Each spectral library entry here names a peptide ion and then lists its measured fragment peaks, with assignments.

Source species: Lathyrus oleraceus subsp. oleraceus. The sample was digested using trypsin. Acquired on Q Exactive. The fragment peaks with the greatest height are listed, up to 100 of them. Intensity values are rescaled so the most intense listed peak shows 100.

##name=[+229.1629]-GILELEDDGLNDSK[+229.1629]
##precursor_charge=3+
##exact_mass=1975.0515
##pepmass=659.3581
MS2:
110.072	11.4
120.081	17.7
136.076	10.4
143.118	6.2
175.119	14.0
181.061	2.6
181.097	5.6
185.056	2.7
187.071	2.5
189.087	4.1
192.112	3.4
197.129	5.1
199.072	5.4
201.124	3.4
209.093	13.3
215.066	4.8
215.139	6.0 "internal LE-CO"
217.082	12.2 "internal ED-CO"
225.135	2.1
227.066	4.3 "internal ED-H2O"
227.139	4.4
230.170	37.1 "intact tag"
231.061	5.3 "internal DD"
232.150	3.9
243.134	5.7 "internal LE"
245.077	3.8 "internal ED"
246.156	5.4
248.181	80.9
253.248	48.6
255.255	48.4
257.262	37.5
259.268	27.8
264.176	3.5
278.062	2.0
287.192	12.4 "b1"
288.082	4.0 "internal DDG"
293.113	2.6
294.662	2.0
296.124	2.4
303.224	1.9
305.200	2.0
309.165	1.7
312.154	2.0
313.244	3.7
324.083	1.8
328.149	3.8
330.165	2.7
331.255	2.3
335.099	2.1
337.150	1.9
342.093	2.4
355.162	1.9
358.124	2.8
366.189	2.1
372.281	17.3 "a2"
376.275	36.3 "y1"
383.215	9.7
399.116	2.1
400.275	33.1 "b2"
418.246	1.8
425.167	2.2
435.655	1.8
445.298	2.2 "y2-H2O"
459.146	5.3
462.305	2.1
463.308	56.0 "y2"
469.157	2.2
485.364	9.0 "a3"
496.300	3.1
513.360	35.2 "b3"
560.325	3.7 "y3-H2O"
577.988	2.1
578.335	21.5 "y3"
597.303	2.3
597.348	9.1
614.407	10.5 "a4"
632.366	2.2
642.319	4.0
642.402	100.0 "b4"
675.350	10.9 "y4-NH3"
692.379	31.7 "y4"
703.346	3.4
712.375	3.9
727.490	3.0 "a5"
755.487	31.9 "b5"
825.458	4.5
884.528	7.8 "b6"
927.699	2.7
999.559	6.8 "b7"
1114.586	13.5 "b8"
1171.607	16.4 "b9"
1339.523	3.6
1357.999	3.4
1395.364	3.7
1458.123	3.4
1638.023	3.4
1652.744	3.5
1694.598	3.9
1787.916	3.9
1941.199	5.0
Match confidence: 99%

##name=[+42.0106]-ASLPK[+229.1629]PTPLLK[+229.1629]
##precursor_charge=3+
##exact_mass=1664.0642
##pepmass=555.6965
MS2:
110.071	5.2
114.055	1.9 "b1"
115.087	1.1
120.081	2.3
136.076	1.3
141.066	1.8
171.113	5.8
173.092	1.3 "a2"
173.128	11.7
173.150	2.9
176.160	1.2
181.097	4.6
183.076	7.6 "b2-H2O"
183.149	11.5
186.153	1.3
188.160	2.3
199.108	3.2
201.087	11.1 "b2"
201.123	2.3
209.092	2.6
211.144	7.7
214.165	1.4
230.170	57.8 "intact tag"
248.181	6.0
253.248	40.0
255.256	41.9
257.263	36.5
259.266	21.8
268.166	8.9
278.150	1.7
286.176	2.5 "a3"
296.160	6.9 "b3-H2O"
301.208	1.5
301.243	1.3
309.230	2.2
313.244	4.3
314.171	2.0 "b3"
315.259	1.1
317.175	1.6
318.207	1.2
322.176	1.3
329.238	1.5
330.269	2.7
331.254	1.1
350.252	2.6 "y4++"
358.265	1.0 "y1-H2O"
359.250	1.8 "y1-NH3"
376.275	35.3 "y1"
385.257	2.6
386.260	100.0
411.234	1.0
414.289	1.1
427.323	9.0
455.318	29.8
483.312	3.8
489.360	38.8 "y2"
494.332	1.3
499.512	1.2
512.376	1.0
528.369	2.2
538.357	1.1
568.402	2.0 "internal LPK[+229.1629]"
602.443	16.0 "y3"
609.390	1.8
625.422	5.9
628.432	1.1
635.405	5.1
653.419	6.6 "internal PK[+229.1629]PT"
699.496	43.5 "y4"
740.485	2.9 "a5"
768.485	2.7 "b5"
800.544	1.8 "y5"
810.527	3.3
897.597	16.3 "y6"
902.624	1.2
1002.760	1.5
1077.406	1.4
1254.853	3.0 "y7"
1281.664	1.7
1351.905	7.4 "y8"
1597.289	1.6
1655.899	1.6
Match confidence: 99%

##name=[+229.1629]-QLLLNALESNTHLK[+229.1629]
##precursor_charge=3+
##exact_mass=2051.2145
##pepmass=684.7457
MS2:
110.071	55.1 "immonium H"
114.926	1.7
120.081	12.8
135.994	2.4
136.076	10.5
147.196	1.8
151.174	1.8
151.306	1.9
153.427	1.7
157.109	1.9
157.133	4.8
158.092	3.0
169.097	2.1
173.128	4.7
173.150	8.4
175.119	5.1
176.160	3.7
180.844	2.0
181.060	3.0
197.398	2.0
198.741	2.1
199.071	2.4
207.013	2.1
207.124	3.1
210.555	2.6
221.103	2.9 "internal TH-H2O"
222.869	2.2
227.175	2.9 "internal LL"
227.932	2.2
228.134	5.5 "internal LN"
229.118	2.8
230.170	69.9 "intact tag"
239.114	6.7 "internal TH"
247.197	3.5
248.181	8.3
251.149	3.9 "internal HL"
253.248	100.0
255.251	90.9
256.567	2.7
257.263	49.4
259.123	4.7
259.267	45.9
273.135	3.0
287.737	2.6
292.702	5.4
299.171	5.8 "internal LNA"
301.243	2.9
313.713	4.3 "y3++"
315.260	2.9
317.176	14.6
329.237	4.4
341.218	4.2 "internal LLN"
349.245	4.1
352.197	3.7 "internal THL"
358.228	33.2 "b1"
375.272	3.9
376.276	56.4 "y1"
436.757	3.8
441.783	8.3
443.319	4.5 "a2"
471.312	39.6 "b2"
473.292	3.7
489.360	54.9 "y2"
501.322	4.3
503.941	3.5
515.339	7.0
534.344	13.9
584.396	61.0 "b3"
626.419	23.5 "y3"
649.372	12.8
655.855	5.4
657.415	10.6
659.462	5.4
697.481	38.1 "b4"
714.435	6.1
811.524	39.8 "b5"
882.558	44.4 "b6"
900.510	6.6
928.541	8.5 "y6"
1057.576	5.7 "y7"
1173.641	5.9
1212.726	5.6
1798.922	6.9
1864.130	8.2
Match confidence: 99%

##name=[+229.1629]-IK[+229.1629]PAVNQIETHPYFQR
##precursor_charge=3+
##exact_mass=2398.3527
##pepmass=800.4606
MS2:
110.072	30.0 "immonium H"
136.662	3.4
145.844	2.9
151.037	3.0
151.093	3.4
160.442	3.8
168.318	3.9
175.119	6.7 "y1"
183.780	3.8
186.153	6.8
230.170	67.2 "intact tag"
233.129	10.3
243.109	5.5
244.015	4.2
248.180	6.3
253.253	100.0
255.249	57.8
257.258	42.5
259.264	29.9
261.123	7.7
273.213	6.8
296.104	4.9
301.207	9.9
303.178	5.1 "y2"
304.690	6.0
315.814	5.6
343.254	19.7 "b1"
346.479	5.9
350.123	6.7
360.280	5.9
376.229	5.7
384.266	8.4
385.245	6.1
408.193	7.0 "internal PYF"
420.807	15.2
433.221	6.6 "y3-NH3"
434.805	30.2 "b4++"
435.259	5.7
440.237	6.1
441.266	16.2
470.344	8.5
484.342	10.5 "b5++"
502.076	6.5
523.044	8.9
530.420	6.7
541.362	27.2 "b6++"
550.374	3.6
553.277	7.2
560.341	12.5
561.342	34.1
564.607	8.0
588.332	14.2
589.336	36.5
605.388	30.8 "b7++"
608.668	9.0
613.942	7.2
624.337	10.3
625.342	29.9
652.338	11.8
653.336	24.7
693.336	11.9 "y5-NH3"
700.511	19.6 "b2"
708.413	33.8
710.362	40.5 "y5"
736.407	9.5
864.608	10.4
904.003	10.8
915.095	9.1
948.459	11.3 "y7"
968.029	10.2
1078.520	12.0
1098.740	26.1
1124.500	10.8
1181.782	61.4
Match confidence: 99%

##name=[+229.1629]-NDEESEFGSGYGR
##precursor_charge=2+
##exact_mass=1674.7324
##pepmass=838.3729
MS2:
112.087	7.2 "immonium R-NH3"
115.087	4.3
116.071	4.7
120.081	14.3 "immonium F"
136.076	25.1 "immonium Y"
158.092	13.3 "y1-NH3"
172.108	4.1
173.150	4.1
175.119	38.5 "y1"
175.156	3.4
181.097	5.4
186.153	6.3
188.160	7.2
193.097	4.6
209.092	4.3
215.114	10.4 "y2-NH3"
217.082	3.6
226.118	11.2
230.170	59.4 "intact tag"
232.140	5.0 "y2"
240.098	3.3
253.248	94.5
255.256	100.0
257.261	88.8
259.267	83.4
268.140	4.5
286.151	7.5
289.207	6.3
303.178	5.2
309.156	3.1
316.218	9.3 "a1"
317.202	11.8
337.151	5.9
344.213	13.1 "b1"
351.312	6.4
354.177	5.4
378.177	4.5 "y3-NH3"
387.255	6.1
390.255	5.8
395.203	4.9 "y3"
418.249	10.0
435.198	4.1 "y4-NH3"
452.225	5.1 "y4"
459.240	31.5 "b2"
494.236	4.1
511.262	11.2
528.289	64.6
539.257	3.3 "y5"
553.318	6.1
560.293	9.0 "a3"
581.312	8.0
588.283	12.0 "b3"
596.279	7.3 "y6"
611.326	7.2
638.326	3.1
689.329	7.6 "a4"
696.340	42.9
717.325	14.9 "b4"
743.347	20.0 "y7"
769.392	3.2
779.379	3.6
786.347	7.3 "b5-H2O"
797.388	16.0
804.359	9.3 "b5"
829.863	4.5 "prec-NH3++"
840.431	3.0
850.411	8.1
868.425	21.7
882.480	21.9
887.392	4.4
900.488	3.7
905.408	11.3 "a6"
915.390	3.1 "b6-H2O"
916.384	3.1
933.400	26.0 "b6"
959.422	9.7 "y9"
967.493	6.3
997.507	3.3
1050.531	11.2
1052.475	3.2 "a7"
1080.468	7.1 "b7"
1088.465	9.8 "y10"
1137.492	4.9 "b8"
1199.497	6.6 "y11-H2O"
1217.505	21.8 "y11"
1281.536	5.2 "b10"
1332.536	4.0 "y12"
1419.688	4.8
1420.690	15.4
1422.698	9.4
1440.702	3.7
1500.598	8.1
1503.601	4.4
1517.614	6.4
1518.619	32.5
1521.624	4.8
1559.793	16.0
1577.811	43.2
1595.824	24.0
1675.741	35.8 "prec"
Match confidence: 99%